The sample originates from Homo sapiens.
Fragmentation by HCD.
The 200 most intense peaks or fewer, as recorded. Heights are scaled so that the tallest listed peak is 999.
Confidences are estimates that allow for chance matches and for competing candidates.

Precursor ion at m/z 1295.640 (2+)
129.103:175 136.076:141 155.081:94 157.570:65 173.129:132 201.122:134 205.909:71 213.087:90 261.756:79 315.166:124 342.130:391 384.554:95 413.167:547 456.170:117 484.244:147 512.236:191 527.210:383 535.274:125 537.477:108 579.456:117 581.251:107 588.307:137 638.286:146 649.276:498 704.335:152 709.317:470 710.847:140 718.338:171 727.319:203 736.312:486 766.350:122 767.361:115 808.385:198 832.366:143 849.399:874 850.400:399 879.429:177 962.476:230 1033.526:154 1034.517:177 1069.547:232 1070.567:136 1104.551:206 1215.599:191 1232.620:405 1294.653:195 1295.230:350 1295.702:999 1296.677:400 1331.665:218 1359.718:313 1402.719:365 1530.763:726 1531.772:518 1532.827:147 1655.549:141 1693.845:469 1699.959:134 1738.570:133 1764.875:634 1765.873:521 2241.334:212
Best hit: SINPDEAVAYGAAVQAAILSGDKSEN - almost certain
PTMs: none
Elemental formula: C110H176N30O42
Explained intensity: 63%
Bond coverage: 15 of 25
Source protein: Heat shock cognate 71 kDa protein (HSPA8, P11142)
Position in protein: 362-387
Measured neutral mass: 2589.265 Da
Peak labels:
849.40 → y8
1530.76 → y16
1764.88 → y18
413.17 → internal-PDEA
1765.87 → y18 13C
1531.77 → y16 13C
649.28 → y6
736.31 → y7
709.32 → b7-H2O
1693.85 → y17
1232.62 → y12
850.40 → y8 13C
342.13 → internal-PDE
1402.72 → y14
962.48 → y9
1331.67 → y13
1104.55 → y11
727.32 → b7
808.39 → b8-H2O
512.24 → internal-PDEAV
1215.60 → y12-NH3
879.43 → b9-H2O
1033.53 → y10
638.29 → b6-H2O
832.37 → y8-NH3
136.08 → Y immonium
201.12 → b2
173.13 → a2
315.17 → b3
456.17 → internal-NPDE
213.09 → internal-PD